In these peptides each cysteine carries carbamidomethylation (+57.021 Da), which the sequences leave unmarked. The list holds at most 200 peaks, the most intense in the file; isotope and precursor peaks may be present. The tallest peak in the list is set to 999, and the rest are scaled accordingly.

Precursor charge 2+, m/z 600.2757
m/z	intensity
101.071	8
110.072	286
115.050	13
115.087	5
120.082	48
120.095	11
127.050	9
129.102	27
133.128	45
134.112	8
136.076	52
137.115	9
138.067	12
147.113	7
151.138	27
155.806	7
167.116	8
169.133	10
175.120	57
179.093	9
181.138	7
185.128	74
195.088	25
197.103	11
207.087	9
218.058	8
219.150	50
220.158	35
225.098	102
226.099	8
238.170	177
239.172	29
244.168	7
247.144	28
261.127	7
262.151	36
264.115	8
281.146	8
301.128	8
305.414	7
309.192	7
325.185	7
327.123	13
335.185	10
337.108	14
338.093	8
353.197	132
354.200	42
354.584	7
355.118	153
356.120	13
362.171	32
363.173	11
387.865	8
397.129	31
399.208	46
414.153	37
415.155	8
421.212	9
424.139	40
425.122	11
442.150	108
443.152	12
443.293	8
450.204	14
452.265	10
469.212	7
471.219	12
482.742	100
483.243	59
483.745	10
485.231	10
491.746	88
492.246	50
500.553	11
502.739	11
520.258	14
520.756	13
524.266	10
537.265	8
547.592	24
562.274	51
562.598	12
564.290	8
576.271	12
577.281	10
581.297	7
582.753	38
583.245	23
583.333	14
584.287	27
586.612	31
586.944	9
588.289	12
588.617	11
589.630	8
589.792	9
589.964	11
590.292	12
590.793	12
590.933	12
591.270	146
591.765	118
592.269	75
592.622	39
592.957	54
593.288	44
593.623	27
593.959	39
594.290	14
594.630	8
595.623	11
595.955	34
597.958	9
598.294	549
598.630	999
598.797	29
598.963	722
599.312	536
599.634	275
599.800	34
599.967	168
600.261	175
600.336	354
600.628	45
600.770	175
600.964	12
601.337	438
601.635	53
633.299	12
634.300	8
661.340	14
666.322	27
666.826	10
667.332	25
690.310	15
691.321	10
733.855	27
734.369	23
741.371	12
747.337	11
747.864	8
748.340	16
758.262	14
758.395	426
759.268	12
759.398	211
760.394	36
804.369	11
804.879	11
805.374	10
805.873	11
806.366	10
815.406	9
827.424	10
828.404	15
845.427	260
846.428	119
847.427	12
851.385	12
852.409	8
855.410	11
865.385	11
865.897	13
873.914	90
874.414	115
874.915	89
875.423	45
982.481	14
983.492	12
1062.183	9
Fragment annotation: 110.07 [immonium H], 136.08 [immonium Y], 175.12 [y1], 218.06 [b2], 262.15 [y2], 327.12 [a3], 337.11 [b3-H2O], 355.12 [b3], 356.12 [b3 isotope], 399.21 [y3], 414.15 [a4], 415.16 [a4 isotope], 424.14 [b4-H2O], 442.15 [b4], 443.15 [b4 isotope], 482.74 [y8-H2O^2], 483.24 [y8-H2O^2 isotope], 483.75 [y8-H2O^2 2nd isotope], 491.75 [y8^2], 492.25 [y8^2 isotope], 520.26 [y9^2], 520.76 [y9^2 isotope], 562.27 [y4], 584.29 [int PVYHS], 591.27 [prec-H2O^2], 591.77 [prec-NH3^2], 592.27 [prec-NH3^2 isotope], 661.34 [y5], 741.37 [y6-NH3], 758.40 [y6], 759.40 [y6 isotope], 828.40 [y7-NH3], 845.43 [y7], 846.43 [y7 isotope], 847.43 [y7 2nd isotope], 982.48 [y8], 983.49 [y8 isotope]
First choice: CGHSPVYHSR
Match probability: 0.99
Modifications: only the fixed ones | Molecular formula: C50H74N18O15S | Calculated monoisotopic mass: 1198.5302 Da | Error: +5.6 ppm | Bond coverage: 9 of 9 | From protein: tRNA (32-2'-O)-methyltransferase regulator THADA (THADA, Q6YHU6) | Species: Homo sapiens | Observed mass: 1198.537 Da | Order not shown by the fragments: none

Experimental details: Taxon: Homo sapiens. Experimental condition: extract: whole proteome; method: triplex SILAC (light/medium/heavy), basic reversed-phase fractionation, Q Exactive; silac mix: light DMSO, medium lenalidomide 1 uM, heavy lenalidomide 10 uM; fraction: 12. Cleavage enzyme: trypsin. Which fragmentation method? HCD.